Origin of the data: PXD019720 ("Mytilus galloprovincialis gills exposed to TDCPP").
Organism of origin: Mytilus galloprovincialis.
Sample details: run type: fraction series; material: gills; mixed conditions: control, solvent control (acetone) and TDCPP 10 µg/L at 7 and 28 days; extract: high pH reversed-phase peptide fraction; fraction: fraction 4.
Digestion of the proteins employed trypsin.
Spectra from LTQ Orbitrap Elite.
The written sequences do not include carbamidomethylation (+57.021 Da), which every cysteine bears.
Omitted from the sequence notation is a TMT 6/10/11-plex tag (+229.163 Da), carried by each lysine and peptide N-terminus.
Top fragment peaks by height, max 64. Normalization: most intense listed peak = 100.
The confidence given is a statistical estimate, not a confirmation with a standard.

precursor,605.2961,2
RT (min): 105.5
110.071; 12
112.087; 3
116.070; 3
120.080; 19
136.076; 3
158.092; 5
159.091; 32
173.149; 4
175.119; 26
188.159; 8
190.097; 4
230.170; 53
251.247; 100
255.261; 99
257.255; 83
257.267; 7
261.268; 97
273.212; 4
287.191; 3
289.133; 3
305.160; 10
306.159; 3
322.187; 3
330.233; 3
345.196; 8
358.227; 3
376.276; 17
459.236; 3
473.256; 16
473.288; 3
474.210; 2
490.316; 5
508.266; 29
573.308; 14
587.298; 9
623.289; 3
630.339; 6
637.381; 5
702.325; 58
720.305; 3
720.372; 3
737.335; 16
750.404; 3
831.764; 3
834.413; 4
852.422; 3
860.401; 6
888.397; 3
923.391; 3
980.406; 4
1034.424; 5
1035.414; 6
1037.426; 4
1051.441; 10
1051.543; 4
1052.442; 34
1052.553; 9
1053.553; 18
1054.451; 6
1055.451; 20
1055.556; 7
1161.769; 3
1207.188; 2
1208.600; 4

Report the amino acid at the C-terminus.
R = arginine.

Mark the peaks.
y1 (175.12) | y2 (322.19) | y3 (508.27) | y4 (623.29) | y5 (737.34) | y7 (923.39) | b1 (287.19) | b2 (358.23) | b3 (473.26) | b4 (587.30) | b5 (702.33) | b6 (888.40) | y1-NH3 (158.09) | y2-NH3 (305.16) | y5-NH3 (720.31) | a2 (330.23) | imm. R-NH3 (112.09) | imm. F (120.08) | imm. W (159.09) | whole tag (230.17)

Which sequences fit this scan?
GADNDWFR, probability 0.99

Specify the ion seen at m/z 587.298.
The m/z 587.298 peak is b4, meaning the first 4 residues (GADN), charge 1+.

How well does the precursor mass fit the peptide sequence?
Theory gives m/z 605.2961; the error is then -0.1 ppm.

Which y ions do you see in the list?
y1, y2, y3, y4, y5 and y7.